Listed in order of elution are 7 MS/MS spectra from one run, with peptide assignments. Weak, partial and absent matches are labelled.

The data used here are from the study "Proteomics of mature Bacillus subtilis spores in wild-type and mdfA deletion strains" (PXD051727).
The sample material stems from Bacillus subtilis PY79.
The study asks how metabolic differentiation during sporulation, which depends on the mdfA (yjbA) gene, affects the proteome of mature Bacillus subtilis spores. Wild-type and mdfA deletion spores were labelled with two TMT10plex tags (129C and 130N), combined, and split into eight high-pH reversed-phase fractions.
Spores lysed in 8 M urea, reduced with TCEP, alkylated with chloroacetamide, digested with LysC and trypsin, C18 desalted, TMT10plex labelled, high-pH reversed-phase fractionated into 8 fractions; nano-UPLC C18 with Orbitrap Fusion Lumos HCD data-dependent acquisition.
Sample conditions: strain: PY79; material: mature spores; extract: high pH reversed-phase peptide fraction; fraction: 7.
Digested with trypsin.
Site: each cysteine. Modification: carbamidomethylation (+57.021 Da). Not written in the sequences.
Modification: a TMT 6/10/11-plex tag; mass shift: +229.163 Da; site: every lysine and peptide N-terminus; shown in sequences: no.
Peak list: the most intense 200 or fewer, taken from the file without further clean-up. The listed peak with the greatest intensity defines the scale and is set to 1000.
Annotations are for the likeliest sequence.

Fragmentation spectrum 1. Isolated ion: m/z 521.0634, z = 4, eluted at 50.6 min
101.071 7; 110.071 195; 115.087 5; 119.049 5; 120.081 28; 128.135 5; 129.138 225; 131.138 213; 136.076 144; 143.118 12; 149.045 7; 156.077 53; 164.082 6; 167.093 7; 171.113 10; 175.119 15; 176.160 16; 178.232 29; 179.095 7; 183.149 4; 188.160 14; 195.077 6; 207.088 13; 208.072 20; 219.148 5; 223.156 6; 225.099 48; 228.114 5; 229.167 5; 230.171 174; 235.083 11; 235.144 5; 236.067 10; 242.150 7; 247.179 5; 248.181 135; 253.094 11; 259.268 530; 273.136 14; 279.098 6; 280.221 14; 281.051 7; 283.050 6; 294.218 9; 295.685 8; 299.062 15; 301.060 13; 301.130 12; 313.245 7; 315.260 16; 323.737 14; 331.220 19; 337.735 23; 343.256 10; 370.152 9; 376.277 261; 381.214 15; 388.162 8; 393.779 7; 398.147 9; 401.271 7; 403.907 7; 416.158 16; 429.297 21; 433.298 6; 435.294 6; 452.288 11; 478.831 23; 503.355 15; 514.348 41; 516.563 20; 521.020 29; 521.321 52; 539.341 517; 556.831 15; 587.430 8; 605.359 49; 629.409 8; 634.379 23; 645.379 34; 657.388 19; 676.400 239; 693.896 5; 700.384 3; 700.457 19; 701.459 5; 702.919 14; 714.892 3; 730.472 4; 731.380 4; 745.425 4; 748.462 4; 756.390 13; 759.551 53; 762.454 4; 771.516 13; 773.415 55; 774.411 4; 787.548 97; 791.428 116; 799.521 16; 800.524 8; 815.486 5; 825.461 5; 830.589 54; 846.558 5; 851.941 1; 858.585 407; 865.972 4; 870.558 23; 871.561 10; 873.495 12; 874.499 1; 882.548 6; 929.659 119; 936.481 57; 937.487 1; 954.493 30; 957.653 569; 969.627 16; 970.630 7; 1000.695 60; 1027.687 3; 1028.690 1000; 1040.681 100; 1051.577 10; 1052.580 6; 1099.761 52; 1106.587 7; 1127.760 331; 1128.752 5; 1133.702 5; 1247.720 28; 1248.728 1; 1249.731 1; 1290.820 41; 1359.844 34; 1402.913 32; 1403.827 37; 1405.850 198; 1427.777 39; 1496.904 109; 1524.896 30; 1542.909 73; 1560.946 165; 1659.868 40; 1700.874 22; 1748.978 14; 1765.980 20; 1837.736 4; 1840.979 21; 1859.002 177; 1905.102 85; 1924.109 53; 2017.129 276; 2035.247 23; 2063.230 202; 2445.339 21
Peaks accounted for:
- Imm-H, 110.071
- reporter, 128.135
- reporter, 129.138
- reporter, 131.138
- Imm-Y, 136.076
- int. AV-CO, 143.118
- int. AV, 171.113
- int. N[Deamidated]H-CO, 225.099
- whole tag, 230.171
- int. AVA, 242.150
- int. N[Deamidated]H, 253.094
- int. HY-CO, 273.136
- int. YN[Deamidated], 279.098
- b(1)^2, 294.218
- int. HY, 301.130
- b(2)^2, 337.735
- y(1), 376.277
- int. YN[Deamidated]H, 416.158
- precursor-H2O^4, 516.563
- y(2), 539.341
- b(1), 587.430
- y(3), 676.400
- a(3), 759.551
- y(4)-H2O, 773.415
- b(3), 787.548
- y(4), 791.428
- a(4), 830.589
- b(4), 858.585
- a(5), 929.659
- y(5), 954.493
- b(5), 957.653
- a(6), 1000.695
- b(6), 1028.690
- a(7), 1099.761
- b(7), 1127.760
- b(8), 1290.820
- b(9), 1405.850
- b(10)-H2O, 1524.896
- b(10), 1542.909
Rank 1: KSLAVAVYN[Deamidated]HYK - firm, 99%

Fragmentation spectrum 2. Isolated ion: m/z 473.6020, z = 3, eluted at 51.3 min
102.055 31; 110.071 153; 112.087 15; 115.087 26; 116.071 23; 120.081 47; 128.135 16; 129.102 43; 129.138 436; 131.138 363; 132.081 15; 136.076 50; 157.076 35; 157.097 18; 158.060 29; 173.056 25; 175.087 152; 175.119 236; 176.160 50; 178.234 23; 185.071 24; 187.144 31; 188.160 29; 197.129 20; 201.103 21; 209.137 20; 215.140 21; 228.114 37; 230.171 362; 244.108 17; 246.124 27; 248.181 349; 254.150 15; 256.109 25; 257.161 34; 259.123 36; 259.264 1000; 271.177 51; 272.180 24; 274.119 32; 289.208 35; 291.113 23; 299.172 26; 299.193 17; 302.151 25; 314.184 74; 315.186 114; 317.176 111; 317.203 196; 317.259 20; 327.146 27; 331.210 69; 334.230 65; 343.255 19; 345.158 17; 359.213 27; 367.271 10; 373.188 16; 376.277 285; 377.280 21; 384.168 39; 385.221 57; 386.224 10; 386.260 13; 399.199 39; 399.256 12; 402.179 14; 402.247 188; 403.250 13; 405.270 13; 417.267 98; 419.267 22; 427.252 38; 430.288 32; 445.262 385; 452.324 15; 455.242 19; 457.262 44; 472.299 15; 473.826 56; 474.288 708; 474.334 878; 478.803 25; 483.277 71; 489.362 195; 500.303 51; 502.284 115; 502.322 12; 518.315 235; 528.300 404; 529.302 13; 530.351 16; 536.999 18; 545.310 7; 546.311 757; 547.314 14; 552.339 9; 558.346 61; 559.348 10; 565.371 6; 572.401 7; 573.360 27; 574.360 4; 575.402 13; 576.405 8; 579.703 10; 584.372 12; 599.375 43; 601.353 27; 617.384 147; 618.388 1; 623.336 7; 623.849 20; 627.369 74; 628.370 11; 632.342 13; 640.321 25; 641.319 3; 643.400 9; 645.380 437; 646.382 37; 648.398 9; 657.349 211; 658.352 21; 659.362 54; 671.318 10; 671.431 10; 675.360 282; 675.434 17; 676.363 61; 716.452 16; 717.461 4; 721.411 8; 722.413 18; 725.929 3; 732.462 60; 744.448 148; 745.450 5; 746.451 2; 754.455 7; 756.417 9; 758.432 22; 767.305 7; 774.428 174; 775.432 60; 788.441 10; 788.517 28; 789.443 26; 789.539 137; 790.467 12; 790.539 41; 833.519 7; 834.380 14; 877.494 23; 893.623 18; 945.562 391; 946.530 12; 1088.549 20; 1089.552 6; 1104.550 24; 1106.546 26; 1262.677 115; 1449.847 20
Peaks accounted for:
- Imm-R-NH3, 112.087
- reporter, 128.135
- int. GV-CO, 129.102
- reporter, 129.138
- reporter, 131.138
- int. GV, 157.097
- y(1), 175.119
- whole tag, 230.171
- int. W[Oxidation]A-CO, 246.124
- y(2)-NH3, 257.161
- int. W[Oxidation]A, 274.119
- a(1), 289.208
- int. AAGV, 299.172
- int. VW[Oxidation], 302.151
- y(3)-NH3, 314.184
- b(1), 317.203
- y(3), 331.210
- int. W[Oxidation]AA, 345.158
- int. VW[Oxidation]A, 373.188
- y(4)-NH3, 385.221
- y(4)-NH3 13C, 386.224
- int. W[Oxidation]AAG, 402.179
- y(4), 402.247
- y(4) 13C, 403.250
- a(2), 417.267
- b(2)-H2O, 427.252
- b(2), 445.262
- a(3), 518.315
- b(3)-H2O, 528.300
- b(3)-H2O 13C, 529.302
- b(3), 546.311
- b(3) 13C, 547.314
- a(4), 617.384
- a(4) 13C, 618.388
- b(4)-H2O, 627.369
- b(4)-H2O 13C, 628.370
- b(4), 645.380
- b(4) 13C, 646.382
- y(6), 675.360
- y(6) 13C, 676.363
- a(5), 716.452
- a(5) 13C, 717.461
- b(5), 744.448
- b(5) 13C, 745.450
- b(5) 13C2, 746.451
- y(7), 774.428
- y(7) 13C, 775.432
- b(6), 946.530
Rank 1: SQTVVW[Oxidation]AAGVR - fair, 75%

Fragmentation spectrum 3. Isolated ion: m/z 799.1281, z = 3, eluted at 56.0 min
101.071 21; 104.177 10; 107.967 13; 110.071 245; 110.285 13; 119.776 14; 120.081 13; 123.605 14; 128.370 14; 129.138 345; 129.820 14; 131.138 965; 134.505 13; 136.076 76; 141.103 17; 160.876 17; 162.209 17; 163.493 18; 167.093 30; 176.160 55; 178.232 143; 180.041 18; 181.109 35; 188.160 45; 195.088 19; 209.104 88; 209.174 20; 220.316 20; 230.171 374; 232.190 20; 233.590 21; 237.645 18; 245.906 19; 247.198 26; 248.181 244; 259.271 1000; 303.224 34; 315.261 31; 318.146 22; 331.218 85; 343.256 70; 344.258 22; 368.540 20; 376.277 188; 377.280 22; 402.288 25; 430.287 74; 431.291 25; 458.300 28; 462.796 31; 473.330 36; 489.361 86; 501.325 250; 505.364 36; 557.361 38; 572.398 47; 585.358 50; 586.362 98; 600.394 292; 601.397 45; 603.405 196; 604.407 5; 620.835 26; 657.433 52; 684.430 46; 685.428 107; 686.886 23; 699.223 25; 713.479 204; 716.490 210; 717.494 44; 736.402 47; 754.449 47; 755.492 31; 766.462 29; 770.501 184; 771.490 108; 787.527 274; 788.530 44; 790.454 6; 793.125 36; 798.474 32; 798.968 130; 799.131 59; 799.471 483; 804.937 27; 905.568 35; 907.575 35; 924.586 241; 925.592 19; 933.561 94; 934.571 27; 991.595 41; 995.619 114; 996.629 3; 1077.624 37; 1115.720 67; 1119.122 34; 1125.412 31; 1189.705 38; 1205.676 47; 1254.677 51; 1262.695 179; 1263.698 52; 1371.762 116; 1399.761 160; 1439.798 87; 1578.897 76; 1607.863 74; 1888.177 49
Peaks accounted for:
- Imm-Q, 101.071
- Imm-H, 110.071
- reporter, 129.138
- reporter, 131.138
- Imm-Y, 136.076
- int. GH-CO, 167.093
- int. HA-CO, 181.109
- int. GH, 195.088
- int. HA, 209.104
- whole tag, 230.171
- a(1), 303.224
- b(1), 331.218
- y(1), 376.277
- y(1) 13C, 377.280
- a(2), 402.288
- b(2), 430.287
- b(2) 13C, 431.291
- y(6)^2, 462.796
- a(3), 473.330
- y(2), 489.361
- b(3), 501.325
- a(4), 572.398
- b(4), 600.394
- b(4) 13C, 601.397
- y(3), 603.405
- y(3) 13C, 604.407
- b(5), 713.479
- y(4), 716.490
- y(4) 13C, 717.494
- b(6), 770.501
- y(5), 787.527
- y(5) 13C, 788.530
- precursor-NH3^3, 793.125
- a(7), 905.568
- y(6), 924.586
- y(6) 13C, 925.592
- b(7), 933.561
- b(7) 13C, 934.571
- y(7), 995.619
- y(7) 13C, 996.629
- b(9), 1077.624
- y(9), 1189.705
- b(10), 1205.676
- b(11), 1262.695
- b(11) 13C, 1263.698
- a(12), 1371.762
- b(12), 1399.761
- b(14), 1607.863
Rank 1: TVAVIGYGSQGHAHALNLK selected as M+1 - firm, 99%

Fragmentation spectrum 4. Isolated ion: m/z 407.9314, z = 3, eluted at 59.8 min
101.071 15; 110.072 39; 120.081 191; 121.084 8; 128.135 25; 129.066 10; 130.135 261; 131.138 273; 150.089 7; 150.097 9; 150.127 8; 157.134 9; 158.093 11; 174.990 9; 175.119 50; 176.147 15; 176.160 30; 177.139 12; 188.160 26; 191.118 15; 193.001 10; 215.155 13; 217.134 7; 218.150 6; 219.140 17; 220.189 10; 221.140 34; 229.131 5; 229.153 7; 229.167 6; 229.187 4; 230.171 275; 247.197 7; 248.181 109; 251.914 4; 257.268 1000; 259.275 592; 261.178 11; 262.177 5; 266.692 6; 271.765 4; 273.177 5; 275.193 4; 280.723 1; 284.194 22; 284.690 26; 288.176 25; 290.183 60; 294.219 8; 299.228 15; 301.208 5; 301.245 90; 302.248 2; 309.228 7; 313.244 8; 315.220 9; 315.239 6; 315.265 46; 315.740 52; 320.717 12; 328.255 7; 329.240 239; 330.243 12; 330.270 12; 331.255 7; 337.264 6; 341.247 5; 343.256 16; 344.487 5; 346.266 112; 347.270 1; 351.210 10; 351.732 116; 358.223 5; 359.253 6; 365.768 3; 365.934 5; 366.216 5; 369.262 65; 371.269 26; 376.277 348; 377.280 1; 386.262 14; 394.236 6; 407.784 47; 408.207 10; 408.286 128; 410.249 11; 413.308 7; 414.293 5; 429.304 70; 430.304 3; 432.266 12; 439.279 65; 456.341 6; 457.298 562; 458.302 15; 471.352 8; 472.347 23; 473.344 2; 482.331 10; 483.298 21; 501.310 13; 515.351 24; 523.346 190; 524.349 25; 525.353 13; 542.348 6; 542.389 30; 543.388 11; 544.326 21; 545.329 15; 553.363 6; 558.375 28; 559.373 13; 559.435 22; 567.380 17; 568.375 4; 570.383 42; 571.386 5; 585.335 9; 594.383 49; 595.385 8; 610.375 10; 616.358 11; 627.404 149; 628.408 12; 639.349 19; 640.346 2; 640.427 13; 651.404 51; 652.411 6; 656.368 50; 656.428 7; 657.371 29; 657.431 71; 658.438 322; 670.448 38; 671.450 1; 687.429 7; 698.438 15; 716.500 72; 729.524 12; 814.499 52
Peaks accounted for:
- Imm-Q, 101.071
- Imm-F, 120.081
- Imm-F 13C, 121.084
- reporter, 128.135
- reporter, 130.135
- reporter, 131.138
- whole tag, 230.171
- y(2)^2, 262.177
- a(1), 301.245
- a(1) 13C, 302.248
- b(1), 329.240
- b(1) 13C, 330.243
- y(1)-NH3, 359.253
- y(1), 376.277
- y(1) 13C, 377.280
- a(2), 429.304
- a(2) 13C, 430.304
- b(2), 457.298
- b(2) 13C, 458.302
- y(2), 523.346
- y(2) 13C, 524.349
- y(2) 13C2, 525.353
- a(3), 542.389
- a(3) 13C, 543.388
- b(3), 570.383
- b(3) 13C, 571.386
- y(3), 594.383
- y(3) 13C, 595.385
- b(4)-NH3, 610.375
- b(4), 627.404
- b(4) 13C, 628.408
- y(4), 651.404
- y(4) 13C, 652.411
- a(5), 670.448
- a(5) 13C, 671.450
- b(5), 698.438
Rank 1: VQIGAFK selected as M+1 - firm, 99%

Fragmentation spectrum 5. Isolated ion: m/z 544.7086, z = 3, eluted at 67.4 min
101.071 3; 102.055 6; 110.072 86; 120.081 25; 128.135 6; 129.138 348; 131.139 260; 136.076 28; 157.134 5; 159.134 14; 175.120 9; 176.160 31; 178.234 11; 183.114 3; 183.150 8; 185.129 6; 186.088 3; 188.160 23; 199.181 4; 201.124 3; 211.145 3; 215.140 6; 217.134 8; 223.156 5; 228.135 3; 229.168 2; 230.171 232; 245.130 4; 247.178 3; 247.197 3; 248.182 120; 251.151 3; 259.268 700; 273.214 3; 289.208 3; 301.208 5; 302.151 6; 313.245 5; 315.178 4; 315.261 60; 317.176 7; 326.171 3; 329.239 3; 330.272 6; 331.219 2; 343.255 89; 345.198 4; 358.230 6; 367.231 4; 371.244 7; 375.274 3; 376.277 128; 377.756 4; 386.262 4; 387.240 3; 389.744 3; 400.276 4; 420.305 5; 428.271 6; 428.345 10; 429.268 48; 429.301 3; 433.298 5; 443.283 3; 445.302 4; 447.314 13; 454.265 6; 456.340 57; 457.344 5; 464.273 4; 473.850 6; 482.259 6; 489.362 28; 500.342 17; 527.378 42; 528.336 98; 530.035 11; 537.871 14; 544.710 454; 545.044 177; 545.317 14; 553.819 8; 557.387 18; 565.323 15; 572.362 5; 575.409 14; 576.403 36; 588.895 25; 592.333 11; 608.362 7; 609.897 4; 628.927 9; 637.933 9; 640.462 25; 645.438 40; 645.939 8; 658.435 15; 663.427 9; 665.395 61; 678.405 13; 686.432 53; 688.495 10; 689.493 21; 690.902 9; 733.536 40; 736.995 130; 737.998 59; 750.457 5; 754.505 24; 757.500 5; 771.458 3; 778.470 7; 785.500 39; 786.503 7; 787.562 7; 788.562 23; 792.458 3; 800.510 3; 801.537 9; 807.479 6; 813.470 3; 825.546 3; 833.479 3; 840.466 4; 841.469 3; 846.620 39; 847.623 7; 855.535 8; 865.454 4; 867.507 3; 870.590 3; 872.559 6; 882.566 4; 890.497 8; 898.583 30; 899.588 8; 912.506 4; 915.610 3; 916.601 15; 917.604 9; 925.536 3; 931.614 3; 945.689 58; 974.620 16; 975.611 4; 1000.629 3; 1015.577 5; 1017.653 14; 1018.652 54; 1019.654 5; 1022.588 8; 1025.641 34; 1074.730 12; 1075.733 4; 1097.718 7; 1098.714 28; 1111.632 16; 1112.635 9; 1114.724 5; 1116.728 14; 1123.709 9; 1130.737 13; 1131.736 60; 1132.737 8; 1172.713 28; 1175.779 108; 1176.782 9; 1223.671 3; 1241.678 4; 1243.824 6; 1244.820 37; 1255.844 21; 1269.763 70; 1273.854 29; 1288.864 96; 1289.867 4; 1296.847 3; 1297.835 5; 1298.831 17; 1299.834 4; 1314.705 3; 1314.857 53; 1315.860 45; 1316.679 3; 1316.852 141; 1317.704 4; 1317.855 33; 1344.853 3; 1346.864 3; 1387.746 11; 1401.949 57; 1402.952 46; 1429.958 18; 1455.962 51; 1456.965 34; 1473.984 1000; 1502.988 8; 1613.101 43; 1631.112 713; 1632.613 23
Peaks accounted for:
- Imm-E, 102.055
- reporter, 128.135
- reporter, 129.138
- reporter, 131.139
- whole tag, 230.171
- a(1), 315.261
- b(1), 343.255
- y(1), 376.277
- a(2), 428.345
- b(2), 456.340
- b(2) 13C, 457.344
- y(5)^2, 537.871
- b(3), 557.387
- a(4), 658.435
- b(4), 686.432
- y(2), 733.536
- a(5), 757.500
- b(5), 785.500
- b(5) 13C, 786.503
- y(3), 846.620
- y(3) 13C, 847.623
- a(6), 870.590
- b(6), 898.583
- b(6) 13C, 899.588
- y(4), 945.689
- y(5), 1074.730
- y(5) 13C, 1075.733
- y(6), 1175.779
- y(6) 13C, 1176.782
- b(7), 1255.844
- y(7), 1288.864
- y(7) 13C, 1289.867
- precursor, 1631.112
Rank 1: LITEVIKK selected as M+1 - firm, 99%

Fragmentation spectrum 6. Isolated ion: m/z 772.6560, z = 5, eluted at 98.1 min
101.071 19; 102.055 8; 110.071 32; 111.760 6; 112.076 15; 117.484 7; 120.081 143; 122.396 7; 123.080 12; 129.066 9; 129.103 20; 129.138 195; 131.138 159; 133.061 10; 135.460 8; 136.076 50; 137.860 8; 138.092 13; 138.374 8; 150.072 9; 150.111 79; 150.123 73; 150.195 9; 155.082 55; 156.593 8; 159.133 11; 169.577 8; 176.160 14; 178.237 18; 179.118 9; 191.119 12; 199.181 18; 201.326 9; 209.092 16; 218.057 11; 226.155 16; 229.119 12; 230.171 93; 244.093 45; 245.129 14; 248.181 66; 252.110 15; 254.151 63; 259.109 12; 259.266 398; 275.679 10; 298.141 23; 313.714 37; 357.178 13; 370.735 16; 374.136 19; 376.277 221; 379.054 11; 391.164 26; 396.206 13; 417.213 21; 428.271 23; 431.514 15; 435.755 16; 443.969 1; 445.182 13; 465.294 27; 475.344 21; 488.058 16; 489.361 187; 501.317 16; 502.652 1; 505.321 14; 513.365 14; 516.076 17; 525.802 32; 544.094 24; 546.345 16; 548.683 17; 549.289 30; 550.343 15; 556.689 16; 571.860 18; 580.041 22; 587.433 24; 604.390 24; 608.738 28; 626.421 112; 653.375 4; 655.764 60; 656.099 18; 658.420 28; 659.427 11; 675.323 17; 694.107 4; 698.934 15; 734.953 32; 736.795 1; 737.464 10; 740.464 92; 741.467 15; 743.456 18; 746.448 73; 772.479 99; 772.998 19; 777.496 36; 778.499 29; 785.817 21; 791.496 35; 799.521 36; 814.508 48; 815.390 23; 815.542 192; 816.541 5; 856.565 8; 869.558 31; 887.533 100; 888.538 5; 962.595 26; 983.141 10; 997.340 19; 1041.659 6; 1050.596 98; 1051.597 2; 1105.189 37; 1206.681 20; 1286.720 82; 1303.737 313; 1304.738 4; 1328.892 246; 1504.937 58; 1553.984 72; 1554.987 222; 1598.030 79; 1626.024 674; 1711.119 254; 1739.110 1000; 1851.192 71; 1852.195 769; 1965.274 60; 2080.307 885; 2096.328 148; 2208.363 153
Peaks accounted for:
- Imm-Q, 101.071
- Imm-E, 102.055
- Imm-H, 110.071
- Imm-F, 120.081
- reporter, 129.138
- reporter, 131.138
- Imm-Y, 136.076
- int. PG, 155.082
- int. LD, 229.119
- whole tag, 230.171
- int. DQ, 244.093
- int. NH, 252.110
- int. PGV, 254.151
- int. PEA, 298.141
- y(3)^2, 313.714
- int. IDQ, 357.178
- y(4)^2, 370.735
- y(1), 376.277
- int. DQF, 391.164
- int. PGVY, 417.213
- b(4)-NH3^2, 428.271
- y(5)-NH3^2, 435.755
- y(2), 489.361
- y(6)^2, 525.802
- b(1), 587.433
- y(3), 626.421
- b(12)^3, 655.764
- b(12)^3 13C, 656.099
- b(13)^3, 694.107
- b(14)^3, 736.795
- y(4), 740.464
- y(4) 13C, 741.467
- b(15)^3, 785.817
- b(3), 815.542
- b(3) 13C, 816.541
- y(5), 887.533
- y(5) 13C, 888.538
- b(12)^2, 983.141
- y(6), 1050.596
- y(6) 13C, 1051.597
- y(8), 1206.681
- y(9)-NH3, 1286.720
- y(9), 1303.737
- y(9) 13C, 1304.738
- b(6), 1328.892
- b(8), 1554.987
- a(9), 1598.030
- b(9), 1626.024
- a(10), 1711.119
- b(10), 1739.110
- b(11), 1852.195
- b(12), 1965.274
- b(13), 2080.307
- b(14), 2208.363
Rank 1: KLDGVKPEAILIDQFAEPGVYFNHLK selected as M+1 - firm, 98%

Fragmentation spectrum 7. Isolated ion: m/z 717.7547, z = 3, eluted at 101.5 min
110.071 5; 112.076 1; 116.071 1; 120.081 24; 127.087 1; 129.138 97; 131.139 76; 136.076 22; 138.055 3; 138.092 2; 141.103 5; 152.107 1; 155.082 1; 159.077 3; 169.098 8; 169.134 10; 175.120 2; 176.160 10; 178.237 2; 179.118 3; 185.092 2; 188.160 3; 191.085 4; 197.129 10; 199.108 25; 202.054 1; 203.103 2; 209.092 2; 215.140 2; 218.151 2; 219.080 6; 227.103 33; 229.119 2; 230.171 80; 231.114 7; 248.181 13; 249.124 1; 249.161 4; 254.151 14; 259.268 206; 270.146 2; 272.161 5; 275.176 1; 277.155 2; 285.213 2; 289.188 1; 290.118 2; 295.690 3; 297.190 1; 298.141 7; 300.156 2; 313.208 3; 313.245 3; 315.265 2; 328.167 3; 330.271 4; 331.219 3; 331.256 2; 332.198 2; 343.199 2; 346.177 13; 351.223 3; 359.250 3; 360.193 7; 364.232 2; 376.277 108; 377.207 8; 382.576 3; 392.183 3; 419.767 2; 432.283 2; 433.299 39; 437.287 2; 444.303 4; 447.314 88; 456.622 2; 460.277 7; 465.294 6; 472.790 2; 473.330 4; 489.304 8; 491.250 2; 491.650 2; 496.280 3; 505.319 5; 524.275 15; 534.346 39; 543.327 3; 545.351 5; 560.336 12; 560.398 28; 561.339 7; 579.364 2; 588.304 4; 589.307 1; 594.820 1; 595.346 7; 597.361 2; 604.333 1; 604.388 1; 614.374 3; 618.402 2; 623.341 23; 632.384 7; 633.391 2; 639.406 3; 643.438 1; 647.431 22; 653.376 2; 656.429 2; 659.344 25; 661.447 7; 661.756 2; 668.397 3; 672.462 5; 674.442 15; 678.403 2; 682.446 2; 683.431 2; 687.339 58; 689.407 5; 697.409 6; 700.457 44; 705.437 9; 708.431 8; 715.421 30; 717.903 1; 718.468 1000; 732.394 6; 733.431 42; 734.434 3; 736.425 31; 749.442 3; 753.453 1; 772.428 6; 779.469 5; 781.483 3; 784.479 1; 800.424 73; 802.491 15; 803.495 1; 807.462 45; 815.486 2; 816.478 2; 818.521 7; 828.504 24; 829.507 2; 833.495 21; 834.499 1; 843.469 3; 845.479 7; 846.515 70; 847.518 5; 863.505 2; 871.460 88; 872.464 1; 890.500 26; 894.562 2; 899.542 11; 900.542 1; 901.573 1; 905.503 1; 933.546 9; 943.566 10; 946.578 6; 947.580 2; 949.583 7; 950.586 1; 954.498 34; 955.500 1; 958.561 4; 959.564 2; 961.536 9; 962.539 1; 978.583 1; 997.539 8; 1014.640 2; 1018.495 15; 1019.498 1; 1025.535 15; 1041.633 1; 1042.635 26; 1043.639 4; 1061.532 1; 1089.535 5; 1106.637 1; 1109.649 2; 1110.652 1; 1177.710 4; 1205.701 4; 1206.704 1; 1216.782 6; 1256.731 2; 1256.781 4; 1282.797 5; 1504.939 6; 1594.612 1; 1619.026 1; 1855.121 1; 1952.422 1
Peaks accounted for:
- reporter, 129.138
- reporter, 131.139
- Imm-Y, 136.076
- whole tag, 230.171
- int. LTG-H2O, 254.151
- int. LTG, 272.161
- int. LN[Deamidated]A, 300.156
- b(1), 331.219
- int. ALTG, 343.199
- y(5)-NH3^2, 351.223
- y(1)-NH3, 359.250
- int. PVY, 360.193
- y(1), 376.277
- int. YLN[Deamidated], 392.183
- y(2), 433.299
- b(2), 444.303
- int. VYLN[Deamidated], 491.250
- y(3), 534.346
- b(3), 545.351
- int. PVYLN[Deamidated], 588.304
- int. PVYLN[Deamidated] 13C, 589.307
- a(4), 604.388
- b(4)-H2O, 614.374
- b(4), 632.384
- b(4) 13C, 633.391
- y(4), 647.431
- int. PVYLN[Deamidated]A, 659.344
- y(5)-H2O, 700.457
- a(5), 705.437
- b(5)-H2O, 715.421
- b(5), 733.431
- b(5) 13C, 734.434
- y(6)-H2O, 815.486
- a(6), 818.521
- b(6)-H2O, 828.504
- b(6)-H2O 13C, 829.507
- y(6), 833.495
- y(6) 13C, 834.499
- b(6), 846.515
- b(6) 13C, 847.518
- b(7), 943.566
- y(7), 946.578
- y(7) 13C, 947.580
- a(8), 1014.640
- b(8), 1042.635
- b(8) 13C, 1043.639
- y(8), 1109.649
- y(8) 13C, 1110.652
- a(9), 1177.710
- b(9), 1205.701
- b(9) 13C, 1206.704
Rank 1: TLTSTLPVYLN[Deamidated]ALTGK - good, 90%